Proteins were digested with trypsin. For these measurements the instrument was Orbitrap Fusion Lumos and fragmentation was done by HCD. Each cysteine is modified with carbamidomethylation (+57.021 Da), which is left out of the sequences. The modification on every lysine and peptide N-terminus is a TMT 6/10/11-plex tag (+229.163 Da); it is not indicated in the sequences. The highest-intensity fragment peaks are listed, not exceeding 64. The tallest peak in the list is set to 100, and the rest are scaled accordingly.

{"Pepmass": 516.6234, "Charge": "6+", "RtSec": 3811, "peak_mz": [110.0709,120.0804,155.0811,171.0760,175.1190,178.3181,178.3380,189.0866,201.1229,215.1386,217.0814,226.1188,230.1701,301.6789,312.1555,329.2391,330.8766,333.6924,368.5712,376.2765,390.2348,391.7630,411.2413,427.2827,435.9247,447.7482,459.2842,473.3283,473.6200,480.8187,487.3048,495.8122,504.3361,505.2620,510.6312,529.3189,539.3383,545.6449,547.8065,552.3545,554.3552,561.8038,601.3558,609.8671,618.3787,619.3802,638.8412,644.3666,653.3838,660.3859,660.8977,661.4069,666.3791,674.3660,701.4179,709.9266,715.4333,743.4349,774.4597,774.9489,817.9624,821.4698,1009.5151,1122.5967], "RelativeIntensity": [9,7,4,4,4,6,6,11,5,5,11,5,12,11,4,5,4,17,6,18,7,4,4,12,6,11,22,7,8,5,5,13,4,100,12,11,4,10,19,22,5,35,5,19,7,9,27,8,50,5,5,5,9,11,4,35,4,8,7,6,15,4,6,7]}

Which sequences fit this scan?
AVEHLDDLPGALSELSDLHAHKLR
Assignment confidence: very strong, 99%

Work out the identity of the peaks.
505.2620	b7^2
653.3838	y9^2
561.8038	b8^2
709.9266	y10^2
638.8412	b10^2
552.3545	y7^2
609.8671	y8^2
333.6924	b4^2
817.9624	y12^2
495.8122	y6^2
427.2827	y5^2
230.1701	intact tag
674.3660	b11^2
217.0814	internal-SE
189.0866	internal-SE-28
447.7482	b6^2
529.3189	b3
545.6449	y12^3
666.3791	b4
110.0709	immonium H
473.6200	y10^3
1122.5967	b8
390.2348	b5^2
1009.5151	b7
368.5712	y7^3
435.9247	y9^3
226.1188	internal-PGA
601.3558	y8-17^2
201.1229	internal-LS
155.0811	internal-PG
701.4179	y10-17^2
330.8766	y6^3
391.7630	y4^2
175.1190	y1

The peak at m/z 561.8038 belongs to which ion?
Ion: b8^2. m/z: 561.8038. Corresponds to the first 8 residues (AVEHLDDL), charge 2+.

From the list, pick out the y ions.
y1, y4, y5, y6, y7, y8, y9, y10 and y12.